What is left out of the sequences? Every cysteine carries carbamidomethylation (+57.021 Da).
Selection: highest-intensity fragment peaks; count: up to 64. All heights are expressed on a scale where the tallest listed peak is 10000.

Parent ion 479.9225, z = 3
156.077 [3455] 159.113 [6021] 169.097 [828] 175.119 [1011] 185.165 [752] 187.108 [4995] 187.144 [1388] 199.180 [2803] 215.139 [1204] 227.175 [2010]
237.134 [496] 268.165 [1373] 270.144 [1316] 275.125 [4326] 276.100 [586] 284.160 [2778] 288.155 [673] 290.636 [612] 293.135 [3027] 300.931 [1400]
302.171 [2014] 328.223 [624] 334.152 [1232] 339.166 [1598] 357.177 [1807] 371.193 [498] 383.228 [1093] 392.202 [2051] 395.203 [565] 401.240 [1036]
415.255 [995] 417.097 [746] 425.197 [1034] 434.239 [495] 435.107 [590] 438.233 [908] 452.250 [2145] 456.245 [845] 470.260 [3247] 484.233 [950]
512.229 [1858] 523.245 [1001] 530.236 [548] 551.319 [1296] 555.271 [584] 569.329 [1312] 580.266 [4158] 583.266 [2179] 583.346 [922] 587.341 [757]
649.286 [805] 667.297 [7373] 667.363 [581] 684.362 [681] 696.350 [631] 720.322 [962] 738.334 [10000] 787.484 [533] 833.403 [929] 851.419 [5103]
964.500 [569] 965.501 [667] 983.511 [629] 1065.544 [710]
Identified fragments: {"156.077": "y1", "159.113": "a2", "169.097": "b2-H2O", "187.108": "b2", "187.144": "internal TL-CO", "199.180": "internal LL-CO", "215.139": "internal TL", "227.175": "internal LL", "237.134": "internal VH", "268.165": "b3-H2O", "270.144": "internal VST-H2O", "275.125": "y2-H2O", "276.100": "internal SGM", "284.160": "internal STL-H2O", "288.155": "internal VST", "290.636": "y5++", "293.135": "y2", "302.171": "internal STL", "328.223": "internal TLL", "334.152": "y6++", "392.202": "y3", "401.240": "internal VSTL", "415.255": "internal STLL", "425.197": "internal GMVH", "456.245": "b5-H2O", "523.245": "y4", "569.329": "b6-H2O", "580.266": "y5", "587.341": "b6", "649.286": "y6-H2O", "667.297": "y6", "720.322": "y7-H2O", "738.334": "y7", "833.403": "y8-H2O", "851.419": "y8", "964.500": "y9", "965.501": "y9 isotope", "1065.544": "y10"}
Peptide: VSVSTLLASGMVHH
Match probability: 99%
Next best: none close
Elemental formula: C62H104N18O19S | Error: +0.8 ppm | Intensity explained: 74% | Cleavages seen: 11 of 13 | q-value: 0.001 | Neutral mass: 1436.746 Da | Residues whose order the peaks leave open: V1-S2, V3-S4

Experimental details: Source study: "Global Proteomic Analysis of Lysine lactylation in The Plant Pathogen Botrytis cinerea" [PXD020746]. Recorded for this sample: organism: Botrytis cinerea; strain: B05.10; material: mycelium; genotype: wild type; medium: YEPD; extract: anti-lactyllysine enriched tryptic peptides. Proteolytic enzyme: trypsin. Spectra were recorded on Q Exactive HF using HCD fragmentation.